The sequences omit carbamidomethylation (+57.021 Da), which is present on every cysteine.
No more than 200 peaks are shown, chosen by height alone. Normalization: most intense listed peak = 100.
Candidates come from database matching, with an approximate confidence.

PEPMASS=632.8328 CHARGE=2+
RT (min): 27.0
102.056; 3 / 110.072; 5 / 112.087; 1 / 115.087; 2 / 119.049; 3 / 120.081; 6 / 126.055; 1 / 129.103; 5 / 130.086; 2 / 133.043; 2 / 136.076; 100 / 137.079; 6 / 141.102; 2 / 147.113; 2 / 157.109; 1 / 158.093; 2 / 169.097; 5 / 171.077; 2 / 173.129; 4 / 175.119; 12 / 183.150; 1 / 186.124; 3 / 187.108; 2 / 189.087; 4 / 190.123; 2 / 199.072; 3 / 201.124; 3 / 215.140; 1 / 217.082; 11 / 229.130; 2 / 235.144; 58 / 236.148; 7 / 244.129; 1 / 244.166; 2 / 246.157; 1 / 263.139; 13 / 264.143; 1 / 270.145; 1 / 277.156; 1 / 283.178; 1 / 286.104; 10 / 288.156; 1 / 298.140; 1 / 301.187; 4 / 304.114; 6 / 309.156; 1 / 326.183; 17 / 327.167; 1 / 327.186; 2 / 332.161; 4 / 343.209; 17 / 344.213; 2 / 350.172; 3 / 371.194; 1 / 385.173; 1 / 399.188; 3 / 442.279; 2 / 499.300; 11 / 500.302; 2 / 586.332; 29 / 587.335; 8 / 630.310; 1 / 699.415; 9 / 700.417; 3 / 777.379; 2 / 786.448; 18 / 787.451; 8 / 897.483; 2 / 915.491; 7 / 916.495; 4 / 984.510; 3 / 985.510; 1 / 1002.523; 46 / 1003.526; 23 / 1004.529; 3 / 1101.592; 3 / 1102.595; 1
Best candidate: YVSESISGVPAR (firm)
Modifications: none
Formula: C55H89N15O19
Precursor mass error: +4.1 ppm
Matched intensity: 89%
Protein match: Ig-like domain-containing protein (F6ZK72)
Position in protein: 83-94
Species: Equus caballus
Neutral mass: 1263.651 Da
Order not fixed by the main ion series: none
Peak annotations: y1 (175.12); y2 (246.16); y3 (343.21); y4 (442.28); y5 (499.30); y6 (586.33); y7 (699.42); y8 (786.45); y9 (915.49); y10 (1002.52); y11 (1101.59); b2 (263.14); b3 (350.17); y1-H2O (157.11); y1-NH3 (158.09); y2-NH3 (229.13); y3-NH3 (326.18); y9-H2O (897.48); y10-H2O (984.51); b3-H2O (332.16); a2 (235.14); int(PA-CO) (141.10); int(PA) (169.10); int(SI-CO) (173.13); int(VS) (187.11); int(SE-CO) (189.09); int(SE-H2O) (199.07); int(SI) (201.12); int(SE) (217.08); int(SGV) (244.13); int(SIS-H2O) (270.15); int(SES-H2O) (286.10); int(SIS) (288.16); int(SES) (304.11); imm(E) (102.06); imm(R-NH3) (112.09); imm(Y) (136.08); imm(Y) isotope (137.08); a2 isotope (236.15); b2 isotope (264.14); y3-NH3 isotope (327.19); y3 isotope (344.21); y5 isotope (500.30); y6 isotope (587.34); y7 isotope (700.42); y8 isotope (787.45); y9 isotope (916.50); y10-H2O isotope (985.51); y10 isotope (1003.53); y10 2nd isotope (1004.53); y11 isotope (1102.60)

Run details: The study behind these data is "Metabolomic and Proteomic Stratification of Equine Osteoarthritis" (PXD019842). The sample was prepared from Equus caballus. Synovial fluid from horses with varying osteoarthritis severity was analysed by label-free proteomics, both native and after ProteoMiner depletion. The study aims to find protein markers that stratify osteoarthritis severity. Sample details: material: synovial fluid; extract: native (no depletion). The proteins had been digested by trypsin. Measurements were performed with Q Exactive as the instrument.